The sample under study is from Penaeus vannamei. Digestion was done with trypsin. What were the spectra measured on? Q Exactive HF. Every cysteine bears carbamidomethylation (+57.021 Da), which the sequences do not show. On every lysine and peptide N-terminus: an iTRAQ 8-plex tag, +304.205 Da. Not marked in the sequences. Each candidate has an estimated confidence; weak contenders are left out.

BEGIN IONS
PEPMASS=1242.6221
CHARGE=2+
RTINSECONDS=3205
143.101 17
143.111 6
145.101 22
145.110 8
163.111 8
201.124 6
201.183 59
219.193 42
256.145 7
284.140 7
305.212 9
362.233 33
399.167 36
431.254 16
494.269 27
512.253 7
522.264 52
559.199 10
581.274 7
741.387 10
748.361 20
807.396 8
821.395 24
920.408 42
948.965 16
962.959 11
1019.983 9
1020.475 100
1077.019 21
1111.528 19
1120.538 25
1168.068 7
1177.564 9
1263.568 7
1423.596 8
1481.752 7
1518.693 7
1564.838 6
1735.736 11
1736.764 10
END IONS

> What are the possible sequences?
GCPEGDKECPWDISLL
Est. probability: 99%

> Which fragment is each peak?
201.124 int. IS | 256.145 int. PW-CO | 284.140 int. PW | 305.212 tag ion | 362.233 b1 | 399.167 int. PWD | 494.269 a2 | 512.253 int. PWDI | 522.264 b2 | 559.199 int. CPWD | 741.387 b8^2 | 748.361 b4 | 821.395 b9^2 | 920.408 b6 | 962.959 b11^2 | 1020.475 b12^2 | 1077.019 b13^2 | 1111.528 b14-H2O^2 | 1120.538 b14^2 | 1168.068 b15-H2O^2 | 1481.752 b8 | 1564.838 y10

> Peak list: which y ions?
y10.